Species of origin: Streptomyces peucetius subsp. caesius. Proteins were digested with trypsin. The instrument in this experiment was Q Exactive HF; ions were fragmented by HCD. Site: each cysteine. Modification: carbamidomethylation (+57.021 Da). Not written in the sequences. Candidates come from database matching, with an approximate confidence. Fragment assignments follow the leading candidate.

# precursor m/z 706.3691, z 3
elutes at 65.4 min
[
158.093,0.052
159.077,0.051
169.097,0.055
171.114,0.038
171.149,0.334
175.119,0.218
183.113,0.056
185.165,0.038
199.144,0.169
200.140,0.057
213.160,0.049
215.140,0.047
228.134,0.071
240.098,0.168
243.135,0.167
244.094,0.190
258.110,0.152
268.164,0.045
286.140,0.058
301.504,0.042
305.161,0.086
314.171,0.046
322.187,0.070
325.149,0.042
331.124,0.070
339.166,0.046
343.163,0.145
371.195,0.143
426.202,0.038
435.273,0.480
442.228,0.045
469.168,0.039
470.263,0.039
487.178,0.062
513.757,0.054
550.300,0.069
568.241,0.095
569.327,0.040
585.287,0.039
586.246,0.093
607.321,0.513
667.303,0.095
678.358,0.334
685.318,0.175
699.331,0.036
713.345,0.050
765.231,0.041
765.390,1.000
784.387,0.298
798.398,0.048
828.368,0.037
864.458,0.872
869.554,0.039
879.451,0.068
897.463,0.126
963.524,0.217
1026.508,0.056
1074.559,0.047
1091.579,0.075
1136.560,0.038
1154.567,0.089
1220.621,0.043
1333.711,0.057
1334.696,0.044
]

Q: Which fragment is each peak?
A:
* 175.12 = y1 +R
* 322.19 = y2 +F
* 435.27 = y3 +I
* 550.30 = y4 +D
* 607.32 = y5 +G
* 678.36 = y6 +A
* 765.39 = y7 +S
* 864.46 = y8 +V
* 963.52 = y9 +V
* 1091.58 = y10 +Q
* 1220.62 = y11 +E
* 1333.71 = y12 +L
* 199.14 = b2 +VV
* 314.17 = b3 +D
* 371.20 = b4 +G
* 442.23 = b5 +A
* 685.32 = b8 +GN(+0.98)A
* 784.39 = b9 +V
* 897.46 = b10 +L
* 1026.51 = b11 +E
* 1154.57 = b12 +Q
* 158.09 = y1-NH3
* 305.16 = y2-NH3
* 1074.56 = y10-NH3
* 667.30 = b8-H2O
* 879.45 = b10-H2O
* 1136.56 = b12-H2O
* 1334.70 = b14-H2O
* 171.15 = a2
* 159.08 = int(SA)
* 171.11 = int(AV)
* 185.17 = int(VL-CO)
* 200.14 = int(QV-CO)
* 213.16 = int(VL)
* 215.14 = int(LE-CO)
* 228.13 = int(QV)
* 240.10 = int(EQ-H2O)
* 243.14 = int(LE)
* 244.09 = int(DGA)
* 258.11 = int(EQ)
* 286.14 = int(N(+0.98)AV)
* 331.12 = int(SAGD)
* 343.16 = int(VDGA)
* 470.26 = int(VLEQ)

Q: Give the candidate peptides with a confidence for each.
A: {"VVDGAGN(+0.98)AVLEQVVSAGDIFR": "95%"}

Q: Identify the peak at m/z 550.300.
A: What appears at m/z 550.300 is y4, namely the last 4 residues (DIFR), charge 1+.

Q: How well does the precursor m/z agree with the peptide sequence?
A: Calculation gives m/z 706.3673, hence an error of +2.6 ppm.